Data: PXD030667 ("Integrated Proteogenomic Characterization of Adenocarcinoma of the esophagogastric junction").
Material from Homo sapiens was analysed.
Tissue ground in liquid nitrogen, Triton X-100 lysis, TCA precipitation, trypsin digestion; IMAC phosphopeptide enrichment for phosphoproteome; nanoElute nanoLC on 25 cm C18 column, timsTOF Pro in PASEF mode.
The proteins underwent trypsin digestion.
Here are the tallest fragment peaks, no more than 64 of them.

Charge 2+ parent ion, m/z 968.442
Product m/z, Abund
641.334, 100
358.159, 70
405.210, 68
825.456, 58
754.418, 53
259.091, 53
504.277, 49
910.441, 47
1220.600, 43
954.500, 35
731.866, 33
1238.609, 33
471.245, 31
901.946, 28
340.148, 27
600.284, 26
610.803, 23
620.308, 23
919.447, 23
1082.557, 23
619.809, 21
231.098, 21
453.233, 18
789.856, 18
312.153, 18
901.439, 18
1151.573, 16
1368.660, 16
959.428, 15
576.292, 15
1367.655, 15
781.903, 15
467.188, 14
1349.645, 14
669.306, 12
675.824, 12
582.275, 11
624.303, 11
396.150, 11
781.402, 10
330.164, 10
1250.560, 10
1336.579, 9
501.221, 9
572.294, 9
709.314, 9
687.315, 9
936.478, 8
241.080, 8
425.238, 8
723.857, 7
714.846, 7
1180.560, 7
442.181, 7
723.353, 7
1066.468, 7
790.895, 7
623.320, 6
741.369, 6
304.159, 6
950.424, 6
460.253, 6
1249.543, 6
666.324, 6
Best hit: EEVLESS[+79.9663]QEALHVTER [99%]
Mods: phosphorylation on S7; Intensity explained: 70%; Bonds covered: 13 of 15; Observed mass: 1934.869 Da; Termini: one end was not made by the enzyme
Peak labels:
304.159 → y2
405.210 → y3
504.277 → y4
641.334 → y5
754.418 → y6
825.456 → y7
954.500 → y8
1082.557 → y9
1249.543 → y10
1336.579 → y11
789.856 → y13++
259.091 → b2
358.159 → b3
471.245 → b4
600.284 → b5
687.315 → b6
623.320 → y5-H2O
624.303 → y5-NH3
936.478 → y8-H2O
1151.573 → y10-H3PO4
576.292 → y10-H3PO4++
1238.609 → y11-H3PO4
619.809 → y11-H3PO4++
1367.655 → y12-H3PO4
241.080 → b2-H2O
340.148 → b3-H2O
453.233 → b4-H2O
582.275 → b5-H2O
669.306 → b6-H2O
231.098 → a2
330.164 → a3
572.294 → a5
919.447 → p-H3PO4++
959.428 → p-H2O++
620.308 → y11-H3PO4++ 13C
1368.660 → y12-H3PO4 13C